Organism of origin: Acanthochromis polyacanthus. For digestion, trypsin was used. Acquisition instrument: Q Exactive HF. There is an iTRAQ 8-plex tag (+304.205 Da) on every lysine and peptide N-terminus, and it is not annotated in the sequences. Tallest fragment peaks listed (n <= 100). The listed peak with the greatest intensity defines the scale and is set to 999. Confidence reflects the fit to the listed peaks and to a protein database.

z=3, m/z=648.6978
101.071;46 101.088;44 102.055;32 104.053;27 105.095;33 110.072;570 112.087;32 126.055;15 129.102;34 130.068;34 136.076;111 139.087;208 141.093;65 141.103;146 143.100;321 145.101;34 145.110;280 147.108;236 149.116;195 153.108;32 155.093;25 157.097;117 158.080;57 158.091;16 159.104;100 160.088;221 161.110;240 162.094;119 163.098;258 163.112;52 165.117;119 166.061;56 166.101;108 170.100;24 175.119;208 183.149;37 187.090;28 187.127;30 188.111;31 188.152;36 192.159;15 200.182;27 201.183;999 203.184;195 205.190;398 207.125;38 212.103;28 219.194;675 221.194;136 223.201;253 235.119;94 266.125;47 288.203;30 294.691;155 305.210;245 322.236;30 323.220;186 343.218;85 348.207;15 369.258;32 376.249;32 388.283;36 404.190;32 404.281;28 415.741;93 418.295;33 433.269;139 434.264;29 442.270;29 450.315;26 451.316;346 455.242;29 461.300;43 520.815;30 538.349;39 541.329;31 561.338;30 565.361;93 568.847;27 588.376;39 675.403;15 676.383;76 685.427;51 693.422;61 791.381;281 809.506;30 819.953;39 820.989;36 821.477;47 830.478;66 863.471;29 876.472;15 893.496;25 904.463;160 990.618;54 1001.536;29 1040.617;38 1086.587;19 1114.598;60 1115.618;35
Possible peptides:
* QQDDIPIHQKN 0.99
Theoretical neutral mass: 1943.0686 Da
Explained intensity: 20%
Bonds covered: 8 of 10
Protein: Internexin neuronal intermediate filament protein, alpha b (A0A3Q1F529)
Location: 472-482
Observed mass: 1943.072 Da
Annotated peaks: y2+ at 565.361 | y3+ at 693.422 | y4+ at 830.478 | y4++ at 415.741 | y6+ at 1040.617 | y6++ at 520.815 | b1+ at 433.269 | b2+ at 561.338 | b4+ at 791.381 | b5+ at 904.463 | b6+ at 1001.536 | b7+ at 1114.598 | y3-NH3+ at 676.383 | y7-NH3++ at 568.847 | a5+ at 876.472 | imm(Q) at 101.071 | imm(H) at 110.072 | cleaved tag at 305.210